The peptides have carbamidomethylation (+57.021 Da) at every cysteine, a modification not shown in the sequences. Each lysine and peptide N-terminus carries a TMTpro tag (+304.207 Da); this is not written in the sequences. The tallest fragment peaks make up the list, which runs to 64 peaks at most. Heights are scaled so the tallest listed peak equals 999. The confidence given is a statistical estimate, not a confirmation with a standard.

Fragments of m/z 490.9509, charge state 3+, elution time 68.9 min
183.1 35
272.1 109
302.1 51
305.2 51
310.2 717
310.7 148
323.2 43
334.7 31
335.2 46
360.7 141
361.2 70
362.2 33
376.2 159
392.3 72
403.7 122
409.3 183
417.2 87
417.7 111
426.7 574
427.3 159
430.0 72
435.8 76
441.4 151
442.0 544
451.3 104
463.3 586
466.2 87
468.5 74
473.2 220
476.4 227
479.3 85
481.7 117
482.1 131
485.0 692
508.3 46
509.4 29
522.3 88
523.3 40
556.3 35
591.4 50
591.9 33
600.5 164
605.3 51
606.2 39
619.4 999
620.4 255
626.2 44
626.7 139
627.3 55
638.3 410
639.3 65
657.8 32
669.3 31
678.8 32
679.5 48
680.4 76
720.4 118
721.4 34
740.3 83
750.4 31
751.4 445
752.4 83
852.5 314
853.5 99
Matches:
  FGELTPLHPR 0.99
Formula: C62[13C]7H108N16[15N]2O17
Precursor error: -0.5 ppm
Intensity explained: 57%
Protein: Transcription termination factor Rho (rho, A0A291QAB0)
Protein positions: 98-107
Residues whose order the peaks leave open: F1-G2, P9-R10
Explained peaks: 272.1 y2 | 310.2 y5 2+ | 360.7 y6 2+ | 376.2 b4 2+ | 409.3 y3 | 417.2 y7 2+ | 426.7 b5 2+ | 466.2 b6-H2O 2+ | 482.1 y8 2+ | 485.0 prec-H2O 3+ | 522.3 y4 | 523.3 y4 13C | 591.4 b8-H2O 2+ | 600.5 b8 2+ | 619.4 y5 | 638.3 b3 | 639.3 b3 13C | 720.4 y6 | 721.4 y6 13C | 751.4 b4 | 752.4 b4 13C | 852.5 b5 | 853.5 b5 13C

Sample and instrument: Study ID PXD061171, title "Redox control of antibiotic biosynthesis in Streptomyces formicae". Source organism: Streptomyces formicae. Conditions of this sample: material: whole-cell biomass; medium: SFM agar; time: 5 days growth. The proteins had been digested by trypsin. The instrument in this experiment was Orbitrap Eclipse; ions were fragmented by CID. The fragment scans are low resolution (about ±0.5 m/z).